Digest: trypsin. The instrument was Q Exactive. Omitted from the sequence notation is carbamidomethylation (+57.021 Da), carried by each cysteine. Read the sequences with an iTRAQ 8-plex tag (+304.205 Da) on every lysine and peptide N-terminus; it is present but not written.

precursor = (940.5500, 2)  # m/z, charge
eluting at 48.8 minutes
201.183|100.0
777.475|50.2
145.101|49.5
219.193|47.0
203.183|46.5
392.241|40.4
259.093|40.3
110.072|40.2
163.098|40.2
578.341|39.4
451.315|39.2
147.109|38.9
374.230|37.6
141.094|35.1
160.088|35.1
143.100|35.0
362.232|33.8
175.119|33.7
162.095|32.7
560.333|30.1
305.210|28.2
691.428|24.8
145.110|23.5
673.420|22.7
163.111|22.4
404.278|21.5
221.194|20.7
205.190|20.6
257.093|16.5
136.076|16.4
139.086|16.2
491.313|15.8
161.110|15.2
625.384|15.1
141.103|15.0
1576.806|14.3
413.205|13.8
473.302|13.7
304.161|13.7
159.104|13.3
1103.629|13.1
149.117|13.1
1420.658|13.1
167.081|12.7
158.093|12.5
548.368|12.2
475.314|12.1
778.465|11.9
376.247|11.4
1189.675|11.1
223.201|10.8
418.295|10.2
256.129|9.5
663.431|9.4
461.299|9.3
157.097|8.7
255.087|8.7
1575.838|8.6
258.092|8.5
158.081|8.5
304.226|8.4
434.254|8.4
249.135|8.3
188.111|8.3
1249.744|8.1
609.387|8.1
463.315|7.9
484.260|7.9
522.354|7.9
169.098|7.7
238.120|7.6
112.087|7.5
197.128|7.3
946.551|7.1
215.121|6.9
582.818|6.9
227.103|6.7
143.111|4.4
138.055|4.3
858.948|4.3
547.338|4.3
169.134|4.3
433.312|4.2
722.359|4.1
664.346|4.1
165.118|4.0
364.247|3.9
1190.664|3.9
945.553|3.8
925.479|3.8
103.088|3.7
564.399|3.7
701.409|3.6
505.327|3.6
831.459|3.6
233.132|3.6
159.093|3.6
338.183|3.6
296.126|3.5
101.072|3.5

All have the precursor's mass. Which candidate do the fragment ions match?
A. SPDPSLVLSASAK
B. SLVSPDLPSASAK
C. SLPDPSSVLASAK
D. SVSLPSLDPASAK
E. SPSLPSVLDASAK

Option D: SVSLPSLDPASAK. Ion types: b and y; matched: 4 for A, 7 for B, 5 for C, 10 for D and 4 for E.

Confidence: firm
Annotation: [(451.315, "y1 +K"), (522.354, "y2 +A"), (609.387, "y3 +S"), (777.475, "y5 +PA"), (1189.675, "y9"), (392.241, "b1 +S"), (491.313, "b2 +V"), (578.341, "b3 +S"), (691.428, "b4 +L"), (1103.629, "b8"), (505.327, "y2-NH3"), (473.302, "b2-H2O"), (560.333, "b3-H2O"), (673.420, "b4-H2O"), (364.247, "a1"), (463.315, "a2"), (663.431, "a4"), (238.120, "internal PAS-H2O"), (256.129, "internal PAS"), (413.205, "internal PSLD"), (305.210, "intact tag")]